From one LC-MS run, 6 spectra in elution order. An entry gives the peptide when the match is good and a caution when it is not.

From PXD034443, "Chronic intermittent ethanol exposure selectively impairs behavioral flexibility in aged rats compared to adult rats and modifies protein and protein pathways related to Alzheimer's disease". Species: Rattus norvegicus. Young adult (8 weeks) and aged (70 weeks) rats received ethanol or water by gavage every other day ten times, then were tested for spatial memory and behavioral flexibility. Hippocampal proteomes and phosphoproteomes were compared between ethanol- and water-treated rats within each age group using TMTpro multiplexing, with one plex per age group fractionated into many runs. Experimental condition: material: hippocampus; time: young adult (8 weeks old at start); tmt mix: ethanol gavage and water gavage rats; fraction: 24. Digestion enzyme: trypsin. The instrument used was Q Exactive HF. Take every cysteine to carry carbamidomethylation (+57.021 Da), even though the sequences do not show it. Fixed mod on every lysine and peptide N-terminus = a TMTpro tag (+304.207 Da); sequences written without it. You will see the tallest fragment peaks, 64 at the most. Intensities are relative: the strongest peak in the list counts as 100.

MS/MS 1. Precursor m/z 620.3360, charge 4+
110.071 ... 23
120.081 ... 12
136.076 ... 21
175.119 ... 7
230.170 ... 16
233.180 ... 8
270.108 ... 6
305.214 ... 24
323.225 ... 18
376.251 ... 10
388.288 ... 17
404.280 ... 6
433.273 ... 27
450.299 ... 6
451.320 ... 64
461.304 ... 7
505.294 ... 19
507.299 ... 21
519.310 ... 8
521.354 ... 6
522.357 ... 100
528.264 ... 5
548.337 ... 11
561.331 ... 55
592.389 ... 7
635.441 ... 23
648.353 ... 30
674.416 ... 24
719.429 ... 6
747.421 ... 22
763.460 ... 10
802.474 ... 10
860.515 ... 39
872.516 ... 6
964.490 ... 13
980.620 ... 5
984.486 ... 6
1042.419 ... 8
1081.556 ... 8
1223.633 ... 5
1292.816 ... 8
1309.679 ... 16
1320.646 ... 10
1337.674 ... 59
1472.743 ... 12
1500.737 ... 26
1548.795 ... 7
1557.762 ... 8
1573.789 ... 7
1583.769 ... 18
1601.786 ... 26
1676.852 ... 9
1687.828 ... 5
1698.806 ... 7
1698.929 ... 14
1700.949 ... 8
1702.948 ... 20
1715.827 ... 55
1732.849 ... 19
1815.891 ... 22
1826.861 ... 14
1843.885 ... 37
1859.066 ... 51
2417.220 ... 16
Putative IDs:
1) QQLQQEQQYTNQLAK plus a sodium ion in place of a proton (+21.982 Da), site not determined, probability 90%
Organism: Rattus norvegicus; Precursor neutral mass: 2477.315 Da
Annotated peaks: 136.076 -> Imm-Y, 305.214 -> whole tag, 433.273 -> b1, 451.320 -> y1, 522.357 -> y2, 561.331 -> b2, 635.441 -> y3, 674.416 -> b3, 802.474 -> b4, 860.515 -> y5-NH3, 1081.556 -> b6, 1309.679 -> a8, 1320.646 -> b8-NH3, 1337.674 -> b8, 1472.743 -> a9, 1500.737 -> b9, 1548.795 -> y10, 1573.789 -> a10, 1583.769 -> b10-H2O, 1601.786 -> b10, 1676.852 -> y11, 1687.828 -> a11, 1698.806 -> b11-NH3, 1715.827 -> b11, 1815.891 -> a12, 1826.861 -> b12-NH3, 1843.885 -> b12

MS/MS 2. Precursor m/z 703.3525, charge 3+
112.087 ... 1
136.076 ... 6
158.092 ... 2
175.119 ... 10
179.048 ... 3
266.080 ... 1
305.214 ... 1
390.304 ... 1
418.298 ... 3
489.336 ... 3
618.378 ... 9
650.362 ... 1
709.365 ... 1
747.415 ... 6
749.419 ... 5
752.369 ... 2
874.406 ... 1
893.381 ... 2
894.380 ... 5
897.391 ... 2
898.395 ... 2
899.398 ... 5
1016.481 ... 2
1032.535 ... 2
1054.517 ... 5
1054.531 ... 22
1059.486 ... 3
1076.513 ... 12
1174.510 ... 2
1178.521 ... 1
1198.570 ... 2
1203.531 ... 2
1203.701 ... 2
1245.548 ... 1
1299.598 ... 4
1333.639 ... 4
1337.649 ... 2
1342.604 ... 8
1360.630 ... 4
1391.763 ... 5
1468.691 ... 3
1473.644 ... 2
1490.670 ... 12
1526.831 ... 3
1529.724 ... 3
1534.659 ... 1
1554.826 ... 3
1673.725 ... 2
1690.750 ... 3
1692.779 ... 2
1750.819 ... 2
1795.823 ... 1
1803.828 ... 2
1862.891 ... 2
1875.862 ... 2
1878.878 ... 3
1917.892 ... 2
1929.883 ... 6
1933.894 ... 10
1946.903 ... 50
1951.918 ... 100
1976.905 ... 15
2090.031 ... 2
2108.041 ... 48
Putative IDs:
1) LAEMPADSGYPAYLGAR with a sodium ion in place of a proton (+21.982 Da) (unlocalised), probability 90%
Organism: Rattus norvegicus; Precursor neutral mass: 2107.036 Da
Annotated peaks: 112.087 -> Imm-R-NH3, 136.076 -> Imm-Y, 158.092 -> y1-NH3, 175.119 -> y1, 305.214 -> whole tag, 390.304 -> a1, 418.298 -> b1, 489.336 -> b2, 618.378 -> b3, 650.362 -> y6, 747.415 -> y7, 749.419 -> b4, 1054.517 -> b7, 1054.531 -> y10, 1174.510 -> y11-NH3, 1198.570 -> b9, 1245.548 -> y12-NH3, 1342.604 -> y13-NH3, 1473.644 -> y14-NH3, 1490.670 -> y14, 1529.724 -> b12, 1673.725 -> y16-NH3, 1690.750 -> y16, 1692.779 -> b13, 1862.891 -> b15, 2108.041 -> parent

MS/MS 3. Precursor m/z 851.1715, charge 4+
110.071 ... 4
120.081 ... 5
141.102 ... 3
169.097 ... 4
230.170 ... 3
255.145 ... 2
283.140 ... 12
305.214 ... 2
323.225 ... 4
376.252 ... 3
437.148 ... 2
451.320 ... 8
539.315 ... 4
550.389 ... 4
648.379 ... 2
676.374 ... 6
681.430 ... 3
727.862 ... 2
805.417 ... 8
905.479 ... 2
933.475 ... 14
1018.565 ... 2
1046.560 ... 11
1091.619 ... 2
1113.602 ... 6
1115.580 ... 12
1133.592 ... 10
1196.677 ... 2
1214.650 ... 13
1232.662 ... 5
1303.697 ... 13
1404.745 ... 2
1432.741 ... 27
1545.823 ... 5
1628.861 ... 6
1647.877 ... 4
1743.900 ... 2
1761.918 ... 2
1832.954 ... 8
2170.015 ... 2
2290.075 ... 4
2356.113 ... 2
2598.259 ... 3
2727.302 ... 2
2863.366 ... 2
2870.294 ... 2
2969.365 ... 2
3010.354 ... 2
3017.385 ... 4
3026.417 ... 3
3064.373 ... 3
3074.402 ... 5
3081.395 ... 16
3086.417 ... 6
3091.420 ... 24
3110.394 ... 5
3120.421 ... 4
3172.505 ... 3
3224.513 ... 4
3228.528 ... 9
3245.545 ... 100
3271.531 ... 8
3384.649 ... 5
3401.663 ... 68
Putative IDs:
1) AYHEQLSVAEITSSCFEP(+15.99)NSQMVK and a sodium ion in place of a proton (+21.982 Da), position not fixed by the fragments, probability 60%
2) AYHEQLSVAEITSSCFEPNSQM(+15.99)VK plus a sodium ion in place of a proton (+21.982 Da), site not determined, probability 25%
Too few site-determining ions to place the modification firmly.
Precursor neutral mass: 3400.657 Da
Annotated peaks, assuming the first: 110.071 -> Imm-H, 120.081 -> Imm-F, 305.214 -> whole tag, 376.252 -> b1, 437.148 -> internal-CFE, 451.320 -> y1, 539.315 -> b2, 550.389 -> y2, 648.379 -> a3, 676.374 -> b3, 681.430 -> y3, 727.862 -> b10 2+, 805.417 -> b4, 905.479 -> a5, 933.475 -> b5, 1018.565 -> a6, 1046.560 -> b6, 1115.580 -> b7-H2O, 1133.592 -> b7, 1214.650 -> b8-H2O, 1232.662 -> b8, 1303.697 -> b9, 2170.015 -> y16, 2356.113 -> y18, 2863.366 -> y22, 3026.417 -> y23, 3401.663 -> parent

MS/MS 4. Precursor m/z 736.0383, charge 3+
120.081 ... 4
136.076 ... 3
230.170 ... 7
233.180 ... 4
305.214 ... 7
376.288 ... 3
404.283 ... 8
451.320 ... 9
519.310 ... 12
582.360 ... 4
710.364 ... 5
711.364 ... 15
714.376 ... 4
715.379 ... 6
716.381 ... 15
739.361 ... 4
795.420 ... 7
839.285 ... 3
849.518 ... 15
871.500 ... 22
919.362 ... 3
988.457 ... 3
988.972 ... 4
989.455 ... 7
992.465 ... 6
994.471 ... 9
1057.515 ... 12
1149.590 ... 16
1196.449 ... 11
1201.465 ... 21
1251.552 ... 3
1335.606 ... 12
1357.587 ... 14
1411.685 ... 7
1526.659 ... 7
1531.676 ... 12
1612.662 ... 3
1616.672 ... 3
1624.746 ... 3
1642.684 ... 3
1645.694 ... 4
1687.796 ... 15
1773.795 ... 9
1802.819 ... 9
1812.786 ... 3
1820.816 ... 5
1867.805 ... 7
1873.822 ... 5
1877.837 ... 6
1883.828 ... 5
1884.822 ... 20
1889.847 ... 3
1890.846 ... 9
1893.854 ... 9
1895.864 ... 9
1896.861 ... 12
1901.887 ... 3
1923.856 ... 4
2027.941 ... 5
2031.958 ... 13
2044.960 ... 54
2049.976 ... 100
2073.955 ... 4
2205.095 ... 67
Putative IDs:
1) VDFEFDYDGPLMK with a sodium ion in place of a proton (+21.982 Da) (unlocalised), probability 90%
Organism: Rattus norvegicus; Precursor neutral mass: 2205.093 Da
Annotated peaks: 120.081 -> Imm-F, 136.076 -> Imm-Y, 305.214 -> whole tag, 376.288 -> a1, 404.283 -> b1, 451.320 -> y1, 519.310 -> b2, 582.360 -> y2, 795.420 -> b4, 849.518 -> y5, 1057.515 -> b6, 1149.590 -> y7, 1357.587 -> b8, 1411.685 -> y9, 1624.746 -> b11, 1687.796 -> y11, 1802.819 -> y12

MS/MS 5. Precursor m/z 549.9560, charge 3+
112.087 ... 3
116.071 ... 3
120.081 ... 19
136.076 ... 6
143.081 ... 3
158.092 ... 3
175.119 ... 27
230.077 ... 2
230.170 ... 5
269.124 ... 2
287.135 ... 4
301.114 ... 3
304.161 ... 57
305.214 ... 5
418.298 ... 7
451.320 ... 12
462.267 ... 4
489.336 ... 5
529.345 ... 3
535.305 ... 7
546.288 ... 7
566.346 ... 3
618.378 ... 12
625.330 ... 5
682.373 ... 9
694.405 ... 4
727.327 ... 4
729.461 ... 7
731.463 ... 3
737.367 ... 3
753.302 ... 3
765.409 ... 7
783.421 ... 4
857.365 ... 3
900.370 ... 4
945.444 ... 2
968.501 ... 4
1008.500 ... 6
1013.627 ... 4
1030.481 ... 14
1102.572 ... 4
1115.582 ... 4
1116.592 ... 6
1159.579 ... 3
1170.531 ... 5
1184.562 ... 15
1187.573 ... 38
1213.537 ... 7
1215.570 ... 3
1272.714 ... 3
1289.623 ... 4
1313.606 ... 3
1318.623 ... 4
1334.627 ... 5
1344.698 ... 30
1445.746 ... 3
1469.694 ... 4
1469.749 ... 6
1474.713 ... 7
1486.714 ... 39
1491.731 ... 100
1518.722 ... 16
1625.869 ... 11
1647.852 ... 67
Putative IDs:
1) IAELFSDLEER with a sodium ion in place of a proton (+21.982 Da); the site is not settled, probability 90%
Organism: Rattus norvegicus; Precursor neutral mass: 1646.846 Da
Annotated peaks: 112.087 -> Imm-R-NH3, 120.081 -> Imm-F, 158.092 -> y1-NH3, 175.119 -> y1, 287.135 -> y2-NH3, 304.161 -> y2, 305.214 -> whole tag, 418.298 -> b1, 489.336 -> b2, 546.288 -> y4, 618.378 -> b3, 731.463 -> b4, 753.302 -> y6-NH3, 900.370 -> y7-NH3, 1030.481 -> y8, 1102.572 -> b7, 1213.537 -> y10-NH3, 1344.698 -> b9, 1647.852 -> parent

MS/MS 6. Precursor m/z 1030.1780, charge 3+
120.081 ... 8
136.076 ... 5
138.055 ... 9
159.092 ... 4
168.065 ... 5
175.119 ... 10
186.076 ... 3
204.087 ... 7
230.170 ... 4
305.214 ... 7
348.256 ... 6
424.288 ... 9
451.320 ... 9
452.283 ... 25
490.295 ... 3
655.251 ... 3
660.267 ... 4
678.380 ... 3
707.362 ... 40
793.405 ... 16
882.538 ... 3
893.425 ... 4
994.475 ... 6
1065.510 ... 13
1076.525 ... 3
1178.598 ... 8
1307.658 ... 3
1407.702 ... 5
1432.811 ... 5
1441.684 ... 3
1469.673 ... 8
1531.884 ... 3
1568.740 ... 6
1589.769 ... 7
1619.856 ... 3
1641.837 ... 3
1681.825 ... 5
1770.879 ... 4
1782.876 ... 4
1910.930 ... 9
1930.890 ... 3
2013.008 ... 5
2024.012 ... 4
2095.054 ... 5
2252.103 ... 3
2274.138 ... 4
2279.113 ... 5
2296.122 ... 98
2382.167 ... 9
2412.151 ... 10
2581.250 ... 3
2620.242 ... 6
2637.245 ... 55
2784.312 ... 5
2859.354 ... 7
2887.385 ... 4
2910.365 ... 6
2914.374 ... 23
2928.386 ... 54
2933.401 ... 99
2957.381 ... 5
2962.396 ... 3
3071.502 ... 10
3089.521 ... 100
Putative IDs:
1) FPEDGPELEEVLTQLATADAQFWR with a sodium ion in place of a proton (+21.982 Da); the site is not settled, probability 90%
Precursor neutral mass: 3087.512 Da
Annotated peaks: 120.081 -> Imm-F, 159.092 -> Imm-W, 175.119 -> y1, 305.214 -> whole tag, 424.288 -> a1, 452.283 -> b1, 678.380 -> b3, 707.362 -> y5, 793.405 -> b4, 893.425 -> y7, 994.475 -> y8, 1065.510 -> y9, 1076.525 -> b7, 1178.598 -> y10, 1407.702 -> y12, 1441.684 -> a10, 1469.673 -> b10, 1568.740 -> b11, 1619.856 -> y14, 1681.825 -> b12, 1782.876 -> b13, 1910.930 -> b14, 2013.008 -> y17, 2024.012 -> b15, 2095.054 -> b16, 2279.113 -> y20-NH3, 2296.122 -> y20, 2382.167 -> b19, 2581.250 -> b21, 2637.245 -> y23